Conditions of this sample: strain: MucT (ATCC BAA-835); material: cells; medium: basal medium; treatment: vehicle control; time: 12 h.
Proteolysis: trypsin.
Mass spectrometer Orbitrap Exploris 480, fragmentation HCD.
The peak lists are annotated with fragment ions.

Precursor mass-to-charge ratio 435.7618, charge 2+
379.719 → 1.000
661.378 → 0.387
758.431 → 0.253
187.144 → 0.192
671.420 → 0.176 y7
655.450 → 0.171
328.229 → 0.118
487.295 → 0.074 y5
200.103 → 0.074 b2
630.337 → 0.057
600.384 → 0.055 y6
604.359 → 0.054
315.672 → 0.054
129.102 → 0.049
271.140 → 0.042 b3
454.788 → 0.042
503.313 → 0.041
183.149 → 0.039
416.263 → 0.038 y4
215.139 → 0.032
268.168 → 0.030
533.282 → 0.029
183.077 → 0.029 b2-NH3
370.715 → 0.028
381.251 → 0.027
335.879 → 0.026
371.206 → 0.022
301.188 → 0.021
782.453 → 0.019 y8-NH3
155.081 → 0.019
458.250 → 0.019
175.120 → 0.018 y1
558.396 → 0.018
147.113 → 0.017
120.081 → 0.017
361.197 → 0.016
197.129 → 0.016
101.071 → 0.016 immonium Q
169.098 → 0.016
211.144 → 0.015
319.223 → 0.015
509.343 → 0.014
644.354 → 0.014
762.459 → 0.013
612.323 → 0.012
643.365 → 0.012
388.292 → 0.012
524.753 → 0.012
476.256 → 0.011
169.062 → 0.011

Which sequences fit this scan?
AQAIAGIAR
P(correct): 0.99
Lower-ranked matches: n/a
Likely also present: LPGFRPGK (2+, m/z 436.26): 147.113 [y1]; 211.144 [b2]; 268.168 [b3]; 301.188 [y3]; 604.359 [y5]; 661.378 [y6]; 758.431 [y7]